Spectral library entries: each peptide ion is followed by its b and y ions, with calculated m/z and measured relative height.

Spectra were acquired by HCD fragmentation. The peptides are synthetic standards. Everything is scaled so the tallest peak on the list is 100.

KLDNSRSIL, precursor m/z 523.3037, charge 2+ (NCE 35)
132.102=7 (y1)
242.186=8 (b2)
245.186=3 (y2)
357.213=8 (b3)
357.698=3 (b6 2+)
401.214=5 (b7 2+)
457.756=13 (b8 2+)
488.319=4 (y4)
575.351=9 (y5)
689.394=49 (y6)
714.389=2 (b6)
801.421=3 (b7)
804.421=100 (y7)
917.505=92 (y8)

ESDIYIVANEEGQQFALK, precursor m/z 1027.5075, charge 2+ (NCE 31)
147.113=17 (y1)
217.082=3 (b2)
260.197=18 (y2)
331.234=23 (y3)
332.109=77 (b3)
445.193=47 (b4)
478.302=30 (y4)
606.361=22 (y5)
608.256=63 (b5)
721.340=27 (b6)
734.420=6 (y6)
791.441=41 (y7)
820.409=7 (b7)
891.446=3 (b8)
920.484=30 (y8)
1049.526=18 (y9)
1134.531=3 (b10)
1163.569=49 (y10)
1234.606=100 (y11)
1333.675=83 (y12)
1446.759=31 (y13)
1609.822=20 (y14)
1722.906=2 (y15)

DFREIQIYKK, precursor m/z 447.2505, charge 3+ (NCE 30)
147.113=24 (y1)
219.639=5 (y3 2+)
263.103=7 (b2)
274.627=15 (b4 2+)
275.208=47 (y2)
276.181=10 (y4 2+)
331.169=7 (b5 2+)
395.198=13 (b6 2+)
396.753=5 (y6 2+)
419.204=14 (b3)
438.271=84 (y3)
539.324=23 (y8 2+)
548.246=100 (b4)
551.355=82 (y4)
612.859=8 (y9 2+)
661.330=72 (b5)
679.414=24 (y5)
789.389=43 (b6)
902.473=7 (b7)

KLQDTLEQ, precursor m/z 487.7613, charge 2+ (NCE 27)
147.076=100 (y1)
242.186=3 (b2)
276.119=13 (y2)
293.663=3 (b5 2+)
370.245=10 (b3)
389.203=2 (y3)
485.272=11 (b4)
586.320=15 (b5)
699.404=43 (b6)
828.446=62 (b7)

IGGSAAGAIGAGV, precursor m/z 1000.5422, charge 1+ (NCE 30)
175.108=9 (y2)
303.166=13 (y4)
386.203=9 (b5)
416.250=19 (y5)
514.262=24 (b7)
585.299=100 (b8)
615.346=14 (y8)
698.383=40 (b9)
755.405=13 (b10)
826.442=17 (b11)

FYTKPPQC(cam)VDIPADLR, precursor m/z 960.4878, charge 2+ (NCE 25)
175.119=2 (y1)
288.203=43 (y2)
311.139=11 (b2)
412.187=21 (b3)
540.282=12 (b4)
571.320=12 (y5)
637.334=4 (b5)
642.324=2 (y11 2+)
684.404=22 (y6)
690.851=94 (y12 2+)
754.898=16 (y13 2+)
799.431=4 (y7)
805.422=15 (y14 2+)
862.446=2 (b7)
886.954=2 (y15 2+)
898.499=2 (y8)
1058.530=2 (y9)
1121.545=2 (b9)
1186.589=1 (y10)
1236.572=14 (b10)
1283.641=14 (y11)
1349.656=8 (b11)
1380.694=100 (y12)
1609.837=2 (y14)
1632.773=21 (b14)
1745.857=1 (b15)

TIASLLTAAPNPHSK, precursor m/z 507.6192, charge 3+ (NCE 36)
147.113=3 (y1)
215.139=51 (b2)
234.145=10 (y2)
286.176=9 (b3)
340.180=20 (y6 2+)
371.204=16 (y3)
373.208=6 (b4)
375.698=5 (y7 2+)
461.741=2 (y9 2+)
468.257=90 (y4)
486.292=8 (b5)
582.299=10 (y5)
599.376=2 (b6)
679.352=100 (y6)
750.389=37 (y7)
821.426=34 (y8)
922.474=44 (y9)
1035.558=10 (y10)
1148.642=1 (y11)

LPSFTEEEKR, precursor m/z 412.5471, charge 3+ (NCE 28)
175.119=8 (y1)
211.144=6 (b2)
216.632=5 (y3 2+)
303.214=12 (y2)
345.674=2 (y5 2+)
396.198=17 (y6 2+)
432.257=8 (y3)
469.733=25 (y7 2+)
513.249=77 (y8 2+)
561.299=12 (y4)
561.775=100 (y9 2+)
690.342=12 (y5)
791.389=28 (y6)
938.458=12 (y7)
1025.490=12 (y8)

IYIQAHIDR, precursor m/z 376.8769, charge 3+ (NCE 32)
175.119=73 (y1)
270.648=42 (y4 2+)
277.155=19 (b2)
290.146=23 (y2)
306.167=17 (y5 2+)
370.196=12 (y6 2+)
403.230=44 (y3)
426.738=20 (y7 2+)
508.270=4 (y8 2+)
540.289=54 (y4)
611.326=100 (y5)
739.385=76 (y6)
852.469=6 (y7)

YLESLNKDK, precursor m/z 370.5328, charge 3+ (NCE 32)
147.113=31 (y1)
262.140=62 (y2)
277.155=23 (b2)
309.184=8 (y5 2+)
352.701=15 (y6 2+)
390.235=54 (y3)
504.278=92 (y4)
617.362=38 (y5)
704.394=100 (y6)
833.436=38 (y7)

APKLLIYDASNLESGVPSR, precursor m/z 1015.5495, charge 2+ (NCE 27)
169.097=8 (b2)
175.119=3 (y1)
262.151=2 (y2)
297.192=22 (b3)
359.204=46 (y3)
410.276=43 (b4)
458.272=2 (y4)
515.294=6 (y5)
523.360=53 (b5)
602.326=17 (y6)
636.444=62 (b6)
731.368=8 (y7)
799.508=20 (b7)
844.452=6 (y8)
914.535=13 (b8)
931.505=20 (y17 2+)
958.495=9 (y9)
980.031=9 (y18 2+)
985.572=11 (b9)
1045.527=22 (y10)
1072.604=5 (b10)
1116.564=37 (y11)
1186.647=3 (b11)
1231.591=41 (y12)
1299.731=4 (b12)
1394.655=100 (y13)
1428.773=5 (b13)
1507.739=64 (y14)
1515.805=1 (b14)
1572.827=2 (b15)
1620.823=40 (y15)
1671.895=19 (b16)
1733.907=18 (y16)
1862.002=3 (y17)

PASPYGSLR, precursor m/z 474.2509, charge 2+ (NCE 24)
169.097=53 (b2)
175.119=2 (y1)
256.129=58 (b3)
298.164=2 (y5 2+)
346.690=19 (y6 2+)
390.206=29 (y7 2+)
432.257=10 (y4)
595.320=13 (y5)
692.373=100 (y6)
779.405=93 (y7)
850.442=37 (y8)

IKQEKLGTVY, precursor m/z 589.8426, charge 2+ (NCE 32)
182.081=60 (y1)
242.186=54 (b2)
281.150=28 (y2)
370.245=32 (b3)
449.771=8 (b8 2+)
499.306=41 (b9 2+)
533.301=100 (y9 2+)
552.303=6 (y5)
627.382=16 (b5)
680.398=32 (y6)
740.466=9 (b6)
797.488=7 (b7)
809.440=41 (y7)
898.536=21 (b8)
937.499=87 (y8)
997.604=16 (b9)
1065.594=13 (y9)